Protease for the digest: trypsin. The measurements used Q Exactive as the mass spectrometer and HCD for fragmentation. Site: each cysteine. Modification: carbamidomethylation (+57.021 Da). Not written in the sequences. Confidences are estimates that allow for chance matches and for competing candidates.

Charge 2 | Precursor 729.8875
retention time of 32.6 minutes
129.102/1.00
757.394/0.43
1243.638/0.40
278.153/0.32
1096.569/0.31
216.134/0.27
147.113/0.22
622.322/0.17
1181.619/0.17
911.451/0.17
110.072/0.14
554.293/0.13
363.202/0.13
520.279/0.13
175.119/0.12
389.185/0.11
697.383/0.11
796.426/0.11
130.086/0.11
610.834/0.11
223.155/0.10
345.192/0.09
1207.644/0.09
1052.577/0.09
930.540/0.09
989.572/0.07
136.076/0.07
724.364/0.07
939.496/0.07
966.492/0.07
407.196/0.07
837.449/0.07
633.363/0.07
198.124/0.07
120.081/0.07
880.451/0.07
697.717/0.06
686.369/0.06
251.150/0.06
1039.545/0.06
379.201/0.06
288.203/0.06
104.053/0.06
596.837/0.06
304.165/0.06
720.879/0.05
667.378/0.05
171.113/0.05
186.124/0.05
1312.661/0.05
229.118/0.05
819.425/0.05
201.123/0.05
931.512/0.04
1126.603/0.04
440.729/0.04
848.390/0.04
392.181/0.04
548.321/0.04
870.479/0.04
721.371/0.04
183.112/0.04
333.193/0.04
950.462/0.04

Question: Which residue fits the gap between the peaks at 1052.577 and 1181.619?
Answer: A gap of 129.042 fits glutamate (E), residue mass 129.043.

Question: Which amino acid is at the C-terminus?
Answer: K (lysine).

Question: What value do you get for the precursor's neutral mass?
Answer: 1457.760 Da, i.e. (m/z − 1.00728) × 2.

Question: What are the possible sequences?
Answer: SKFGKDYLLEMK
How sure: high
Runners-up: n/a

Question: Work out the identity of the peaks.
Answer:
* 147.113 = y1
* 278.153 = y2
* 407.196 = y3
* 520.279 = y4
* 633.363 = y5
* 796.426 = y6
* 911.451 = y7
* 1039.545 = y8
* 1096.569 = y9
* 1243.638 = y10
* 622.322 = y10²⁺
* 686.369 = y11²⁺
* 216.134 = b2
* 363.202 = b3
* 548.321 = b5
* 939.496 = b8
* 1052.577 = b9
* 1181.619 = b10
* 1312.661 = b11
* 129.102 = y1-H2O
* 130.086 = y1-NH3
* 389.185 = y3-H2O
* 198.124 = b2-H2O
* 345.192 = b3-H2O
* 720.879 = parent-H2O²⁺
* 721.371 = parent-NH3²⁺
* 186.124 = GK internal
* 333.193 = KFG internal
* 392.181 = DYL internal
* 104.053 = M immonium
* 120.081 = F immonium
* 136.076 = Y immonium

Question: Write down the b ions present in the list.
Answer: b2, b3, b5, b8, b9, b10 and b11.

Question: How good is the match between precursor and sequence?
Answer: Using the theoretical m/z of 729.8867, one obtains an error of +1.1 ppm.